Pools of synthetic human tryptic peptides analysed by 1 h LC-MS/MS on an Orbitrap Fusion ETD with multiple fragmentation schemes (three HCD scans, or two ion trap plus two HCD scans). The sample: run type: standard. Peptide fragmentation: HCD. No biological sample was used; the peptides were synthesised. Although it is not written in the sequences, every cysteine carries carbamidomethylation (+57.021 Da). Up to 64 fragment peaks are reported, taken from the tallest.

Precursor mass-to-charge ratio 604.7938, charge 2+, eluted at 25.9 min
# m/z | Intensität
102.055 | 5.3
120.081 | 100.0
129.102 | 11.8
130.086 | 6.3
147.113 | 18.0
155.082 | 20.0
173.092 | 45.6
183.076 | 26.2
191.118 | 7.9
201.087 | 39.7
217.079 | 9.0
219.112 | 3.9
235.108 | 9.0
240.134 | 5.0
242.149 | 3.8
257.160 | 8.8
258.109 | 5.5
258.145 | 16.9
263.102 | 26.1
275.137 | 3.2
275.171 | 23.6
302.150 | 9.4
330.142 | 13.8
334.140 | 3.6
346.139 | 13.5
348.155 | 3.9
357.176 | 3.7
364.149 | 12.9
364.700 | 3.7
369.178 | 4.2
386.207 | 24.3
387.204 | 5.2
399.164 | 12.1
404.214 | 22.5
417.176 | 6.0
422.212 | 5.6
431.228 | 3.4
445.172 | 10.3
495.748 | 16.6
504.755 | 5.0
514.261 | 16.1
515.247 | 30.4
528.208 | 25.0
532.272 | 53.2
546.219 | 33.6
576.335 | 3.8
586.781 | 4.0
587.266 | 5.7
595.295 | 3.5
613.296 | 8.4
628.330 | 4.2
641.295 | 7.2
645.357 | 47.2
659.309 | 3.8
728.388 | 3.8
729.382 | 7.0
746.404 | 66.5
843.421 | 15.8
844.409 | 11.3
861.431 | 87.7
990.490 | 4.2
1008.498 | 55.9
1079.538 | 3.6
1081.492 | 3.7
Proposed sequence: EAFDTIQEQK - 99%
Modified residues: none
Elemental formula: C52H81N13O20
Calculated monoisotopic mass: 1207.5721 Da
Precursor error: +0.8 ppm
Bonds covered: 9 of 9
Neutral mass: 1207.573 Da
Stretches of unproven order: none
Assigned peaks: 120.081 is Imm-F, 861.431 is y7, 746.404 is y6, 1008.498 is y8, 532.272 is y4, 645.357 is y5, 173.092 is a2, 201.087 is b2, 546.219 is b5-H2O, 515.247 is y4-NH3, 183.076 is b2-H2O, 263.102 is FD internal, 386.207 is y3-H2O, 275.171 is y2, 404.214 is y3, 147.113 is y1, 258.145 is y2-NH3, 495.748 is y8-H2O++, 514.261 is y4-H2O, 843.421 is y7-H2O, 330.142 is b3-H2O, 346.139 is FDT-H2O internal, 364.149 is FDT internal, 129.102 is y1-H2O, 844.409 is y7-NH3, 445.172 is b4-H2O, 235.108 is FD-CO internal, 257.160 is y2-H2O, 191.118 is AF-CO internal, 729.382 is y6-NH3, 130.086 is y1-NH3, 422.212 is y7-H2O++, 258.109 is QE internal, 102.055 is a1, 504.755 is y8++, 990.490 is y8-H2O, 628.330 is y5-NH3, 219.112 is AF internal, 348.155 is b3, 659.309 is b6-H2O, 728.388 is y6-H2O, 242.149 is IQ internal, 364.700 is y6-H2O++, 1079.538 is y9, 334.140 is AFD internal